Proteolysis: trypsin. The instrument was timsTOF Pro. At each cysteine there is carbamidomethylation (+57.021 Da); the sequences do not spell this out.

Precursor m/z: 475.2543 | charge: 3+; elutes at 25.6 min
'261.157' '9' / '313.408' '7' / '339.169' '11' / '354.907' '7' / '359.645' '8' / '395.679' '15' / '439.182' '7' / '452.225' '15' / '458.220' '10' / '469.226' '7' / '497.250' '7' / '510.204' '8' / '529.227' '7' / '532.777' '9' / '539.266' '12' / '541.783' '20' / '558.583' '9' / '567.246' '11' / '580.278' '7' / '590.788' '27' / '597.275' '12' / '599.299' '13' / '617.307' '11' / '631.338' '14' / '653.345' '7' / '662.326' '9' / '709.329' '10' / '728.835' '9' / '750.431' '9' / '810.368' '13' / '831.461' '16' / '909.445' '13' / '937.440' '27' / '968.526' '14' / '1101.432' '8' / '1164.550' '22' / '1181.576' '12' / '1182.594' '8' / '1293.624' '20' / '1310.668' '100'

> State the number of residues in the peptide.
12 amino acid residues.

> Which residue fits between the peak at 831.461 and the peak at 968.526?
The observed gap, 137.065, agrees with the residue mass of histidine (H), 137.059.

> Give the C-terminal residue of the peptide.
That is lysine (K).

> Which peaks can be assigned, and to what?
261.16 y2+; 452.23 internal NHSL; 532.78 y9-H2O++; 541.78 y9++; 590.79 y10-NH3++; 599.30 y10++; 631.34 y5+; 662.33 b6-H2O+; 831.46 y7+; 968.53 y8+; 1293.62 y11-NH3+; 1310.67 y11+

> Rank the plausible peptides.
ILDNHSLEQLNK [firm, 99%]

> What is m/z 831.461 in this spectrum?
Peak m/z 831.461 -> y7+: the last 7 residues (SLEQLNK), charge 1+.